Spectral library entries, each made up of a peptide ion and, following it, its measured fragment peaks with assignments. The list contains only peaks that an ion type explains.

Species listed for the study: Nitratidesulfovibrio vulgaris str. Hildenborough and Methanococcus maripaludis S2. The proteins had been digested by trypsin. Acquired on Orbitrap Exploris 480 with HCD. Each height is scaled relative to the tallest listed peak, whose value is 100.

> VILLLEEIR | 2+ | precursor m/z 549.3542
[175.120] 7 y1 | [185.165] 55 a2 | [199.181] 11 internal IL-CO | [213.160] 41 b2 | [227.176] 10 internal IL
[271.177] 1 y2-NH3 | [288.204] 9 y2 | [326.245] 18 b3 | [340.261] 3 internal ILL | [372.179] 1 internal LEE
[411.332] 1 a4 | [417.247] 6 y3 | [439.329] 3 b4 | [485.260] 1 internal LLEE | [546.290] 21 y4
[659.375] 54 y5 | [772.459] 50 y6 | [868.518] 1 y7-NH3 | [885.544] 100 y7 | [998.632] 6 y8
Probability: 99%

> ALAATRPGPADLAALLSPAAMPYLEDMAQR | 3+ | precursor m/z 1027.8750
[141.103] 4 internal PA-CO | [157.134] 8 a2 | [169.098] 9 internal PA | [175.120] 5 y1 | [185.129] 10 b2
[201.124] 5 internal LS | [240.135] 24 internal PAA | [256.131] 6 internal SPA | [256.168] 7 b3 | [327.168] 10 internal SPAA
[371.177] 9 internal PAAM | [505.258] 13 y4 | [511.277] 15 b11++ | [561.768] 10 y9++ | [567.820] 28 b12++
[584.354] 17 b6 | [594.331] 7 b13-H2O++ | [603.339] 64 b13++ | [620.285] 8 y5 | [629.852] 7 b14-H2O++
[638.857] 70 b14++ | [695.399] 29 b15++ | [746.854] 13 y13++ | [747.355] 17 y13++ 13C | [749.326] 8 y6
[751.941] 8 b16++ | [752.444] 9 b16++ 13C | [795.459] 12 b17++ | [795.960] 15 b17++ 13C | [862.413] 7 y7
[906.519] 6 b10 | [1021.548] 17 b11 | [1025.478] 5 y8 | [1122.530] 100 y9 | [1134.630] 6 b12
[1205.668] 10 b13 | [1253.572] 20 y10 | [1276.705] 26 b14 | [1324.607] 11 y11 | [1389.795] 13 b15
[1390.791] 13 b15 13C | [1395.648] 6 y12 | [1492.702] 55 y13 | [1493.703] 60 y13 13C | [1502.876] 12 b16
[1503.882] 13 b16 13C | [1579.733] 20 y14 | [1580.734] 23 y14 13C | [1589.915] 15 b17 | [1590.911] 17 b17 13C
[1692.828] 5 y15
Probability: 99%